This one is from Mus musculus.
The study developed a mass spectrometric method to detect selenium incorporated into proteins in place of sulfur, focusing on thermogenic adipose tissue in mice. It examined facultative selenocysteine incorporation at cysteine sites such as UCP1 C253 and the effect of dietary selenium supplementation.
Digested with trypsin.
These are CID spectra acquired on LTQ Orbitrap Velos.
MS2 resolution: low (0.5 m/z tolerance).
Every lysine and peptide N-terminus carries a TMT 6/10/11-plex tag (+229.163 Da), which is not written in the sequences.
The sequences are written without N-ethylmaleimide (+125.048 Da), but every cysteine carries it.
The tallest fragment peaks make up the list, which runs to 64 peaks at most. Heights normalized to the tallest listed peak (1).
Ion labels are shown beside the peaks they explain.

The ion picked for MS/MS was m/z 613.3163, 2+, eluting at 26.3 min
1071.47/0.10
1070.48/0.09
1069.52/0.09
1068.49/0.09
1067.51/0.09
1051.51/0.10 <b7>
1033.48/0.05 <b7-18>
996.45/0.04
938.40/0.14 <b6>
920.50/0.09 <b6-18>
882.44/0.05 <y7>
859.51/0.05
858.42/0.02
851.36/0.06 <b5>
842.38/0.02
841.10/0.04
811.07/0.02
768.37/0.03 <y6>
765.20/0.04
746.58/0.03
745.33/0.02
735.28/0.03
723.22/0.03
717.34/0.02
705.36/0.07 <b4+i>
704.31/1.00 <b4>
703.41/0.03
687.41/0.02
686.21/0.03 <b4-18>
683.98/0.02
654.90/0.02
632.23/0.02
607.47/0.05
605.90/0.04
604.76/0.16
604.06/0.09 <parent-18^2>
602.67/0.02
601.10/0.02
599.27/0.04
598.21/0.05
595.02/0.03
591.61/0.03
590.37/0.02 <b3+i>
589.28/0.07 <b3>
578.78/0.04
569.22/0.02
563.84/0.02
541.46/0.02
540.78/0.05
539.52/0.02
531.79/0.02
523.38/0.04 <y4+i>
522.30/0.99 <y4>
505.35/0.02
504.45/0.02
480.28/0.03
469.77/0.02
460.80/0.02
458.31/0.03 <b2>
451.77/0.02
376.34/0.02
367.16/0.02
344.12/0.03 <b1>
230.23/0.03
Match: NNMDFSIR
Estimated probability: 0.99
Modifications: only the fixed ones
Formula: C49[13C]4H85N14[15N]O16S
Theoretical neutral mass: 1224.6124 Da
Precursor error: +4.6 ppm
Explained intensity: 62%
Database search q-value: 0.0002
Observed mass: 1224.618 Da
Stretches of unproven order: none